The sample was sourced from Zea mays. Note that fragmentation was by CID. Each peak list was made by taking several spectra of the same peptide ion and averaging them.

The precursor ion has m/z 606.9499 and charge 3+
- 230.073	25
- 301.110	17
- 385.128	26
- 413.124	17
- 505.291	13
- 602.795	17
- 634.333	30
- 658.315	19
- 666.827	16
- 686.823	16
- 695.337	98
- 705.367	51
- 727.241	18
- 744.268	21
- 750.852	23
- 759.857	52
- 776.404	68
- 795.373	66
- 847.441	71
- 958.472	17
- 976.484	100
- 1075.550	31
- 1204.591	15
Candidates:
1) DNAEGQEVEAAAEETKK: 0.99
Modified residues: none | Formula: C73H119N21O33 | Explained intensity: 97% | Cleavages seen: 12 of 16
Annotated peaks: 230.07 (b2+), 301.11 (b3+), 413.12 (b4-NH3+), 505.29 (y4+), 602.80 (y11++), 634.33 (y5+), 658.32 (y12-NH3++), 666.83 (y12++), 686.82 (y13-NH3++), 695.34 (y13++), 705.37 (y6+), 727.24 (b7-NH3+), 744.27 (b7+), 750.85 (y14-H2O++), 759.86 (y14++), 776.40 (y7+), 795.37 (y15++), 847.44 (y8+), 958.47 (y9-H2O+), 976.48 (y9+), 1075.55 (y10+), 1204.59 (y11+)